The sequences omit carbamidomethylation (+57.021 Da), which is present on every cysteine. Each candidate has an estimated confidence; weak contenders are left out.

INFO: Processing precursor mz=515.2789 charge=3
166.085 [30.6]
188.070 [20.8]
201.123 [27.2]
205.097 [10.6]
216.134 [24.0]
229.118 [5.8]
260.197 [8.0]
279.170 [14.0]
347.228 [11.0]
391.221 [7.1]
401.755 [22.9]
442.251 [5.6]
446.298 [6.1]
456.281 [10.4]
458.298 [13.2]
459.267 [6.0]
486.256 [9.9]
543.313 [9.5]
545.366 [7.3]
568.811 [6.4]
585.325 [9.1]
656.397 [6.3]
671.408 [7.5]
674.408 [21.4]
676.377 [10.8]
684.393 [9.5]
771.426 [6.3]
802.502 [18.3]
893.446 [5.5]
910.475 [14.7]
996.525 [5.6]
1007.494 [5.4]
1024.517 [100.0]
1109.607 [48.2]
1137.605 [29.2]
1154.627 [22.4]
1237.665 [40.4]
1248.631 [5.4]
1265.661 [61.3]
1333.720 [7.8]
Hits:
* RERPIEENIQLF (prob. 0.99)
Modifications: none; Chemical formula: C68H110N20O21; Bonds covered: 7 of 11; From protein: Probable glutamine--tRNA ligase (qars-1, O62431); Protein positions: 382-393; Species: Caenorhabditis elegans; Neutral mass: 1542.815 Da; Order taken from the database: R1-R3, P4-E6
Assignments: b_8 1024.517; b_10 1265.661; a_9 1109.607; a_10 1237.665; y_1 166.085; b_9 1137.605; b_7 910.475; y_2 279.170; b_6++ 391.221; b_3 442.251; a_8 996.525; b_7-NH3 893.446; b_8-NH3 1007.494; b_10-NH3 1248.631

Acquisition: Organism of origin: Caenorhabditis elegans. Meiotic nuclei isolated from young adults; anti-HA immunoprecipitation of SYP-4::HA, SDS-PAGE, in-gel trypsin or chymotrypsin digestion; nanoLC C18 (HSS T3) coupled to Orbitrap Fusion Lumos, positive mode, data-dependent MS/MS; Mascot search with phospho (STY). Recorded for this sample: strain: syp-4::ha(ie29); gfp::cosa-1(meIs8); genotype: HA-tagged SYP-4, GFP-tagged COSA-1; material: meiotic nuclei from germline; time: young adult (48 hours after L1); medium: peptone-enriched nematode growth medium with E. coli OP50; treatment: bait: anti-HA antibody (SYP-4::HA); extract: anti-HA immunoprecipitation, in-gel digestion. Protein digestion was performed with chymotrypsin.